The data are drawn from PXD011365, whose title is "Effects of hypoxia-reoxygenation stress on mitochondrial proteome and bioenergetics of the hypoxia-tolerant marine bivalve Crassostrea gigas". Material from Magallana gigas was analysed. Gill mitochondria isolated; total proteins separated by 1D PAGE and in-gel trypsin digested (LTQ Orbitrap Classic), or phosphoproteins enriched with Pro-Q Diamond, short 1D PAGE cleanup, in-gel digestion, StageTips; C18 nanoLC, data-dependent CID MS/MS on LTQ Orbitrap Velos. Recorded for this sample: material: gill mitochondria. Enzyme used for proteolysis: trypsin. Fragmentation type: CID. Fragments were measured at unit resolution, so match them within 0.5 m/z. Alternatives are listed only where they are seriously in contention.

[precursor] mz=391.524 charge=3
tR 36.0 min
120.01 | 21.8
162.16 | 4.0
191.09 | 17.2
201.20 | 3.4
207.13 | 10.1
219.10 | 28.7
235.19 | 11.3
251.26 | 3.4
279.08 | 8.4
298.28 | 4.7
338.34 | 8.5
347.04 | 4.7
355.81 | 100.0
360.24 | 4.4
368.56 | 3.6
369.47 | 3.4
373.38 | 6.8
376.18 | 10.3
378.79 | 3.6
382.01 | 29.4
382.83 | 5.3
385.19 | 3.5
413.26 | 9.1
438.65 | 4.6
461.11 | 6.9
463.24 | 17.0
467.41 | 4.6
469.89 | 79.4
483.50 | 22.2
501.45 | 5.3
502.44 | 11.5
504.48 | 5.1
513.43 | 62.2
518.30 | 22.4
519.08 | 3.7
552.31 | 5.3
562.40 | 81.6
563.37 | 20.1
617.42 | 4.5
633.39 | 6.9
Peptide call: FSIDDKEYR (firm, 99%)
PTMs: none; Elemental formula: C52H77N13O18; Monoisotopic mass: 1171.5510 Da; Explained intensity: 49%; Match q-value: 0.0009; Order taken from the database: Y8-R9
Identified fragments: 120.01: immonium F, 207.13: a2, 235.19: b2, 298.28: y4(2+), 338.34: y2, 355.81: y5(2+), 413.26: y6(2+), 463.24: b4, 467.41: y3, 469.89: y7(2+), 513.43: y8(2+)